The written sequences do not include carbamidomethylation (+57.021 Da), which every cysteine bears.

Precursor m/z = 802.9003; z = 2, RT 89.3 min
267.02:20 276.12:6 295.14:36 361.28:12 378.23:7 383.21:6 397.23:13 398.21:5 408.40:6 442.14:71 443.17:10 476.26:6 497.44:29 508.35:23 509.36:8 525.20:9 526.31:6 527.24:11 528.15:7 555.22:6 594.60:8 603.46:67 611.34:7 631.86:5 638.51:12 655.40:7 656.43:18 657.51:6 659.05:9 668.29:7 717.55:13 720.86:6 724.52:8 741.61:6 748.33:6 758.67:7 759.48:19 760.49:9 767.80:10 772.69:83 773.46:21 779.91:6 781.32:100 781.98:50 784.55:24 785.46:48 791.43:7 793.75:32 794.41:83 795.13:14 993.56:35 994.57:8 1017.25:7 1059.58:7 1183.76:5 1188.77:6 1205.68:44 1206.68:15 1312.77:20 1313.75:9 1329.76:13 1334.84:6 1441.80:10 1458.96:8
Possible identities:
  [Carbamyl]-QVEPDLRTFAEEK, probability 80%
Observed mass: 1603.786 Da
Fragment ions:
603.46 y10^2
1205.68 y10
993.56 y8
793.75 precursor-H2O^2
497.44 b4 or y8^2
1312.77 b11-NH3
1206.68 y10 M+1
1329.76 b11
717.55 y12^2
1441.80 b12-NH3
659.05 y11-H2O^2
1313.75 b11-NH3 M+1
994.57 y8 M+1
594.60 y10-H2O^2 or b5-H2O
1458.96 b12
724.52 y6
383.21 b3-NH3
276.12 y2
1188.77 y10-NH3
476.26 y4
1334.84 y11
1183.76 b10-NH3

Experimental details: Sample: Bacillus subtilis subsp. subtilis str. 168. Conditions of this sample: strain: 168 trp+; material: cells; extract: Lys-C digest; method: LTQ Orbitrap Elite, CID. The spectra were recorded with CID fragmentation. Low-resolution MS/MS; allow 0.5 m/z on fragment masses.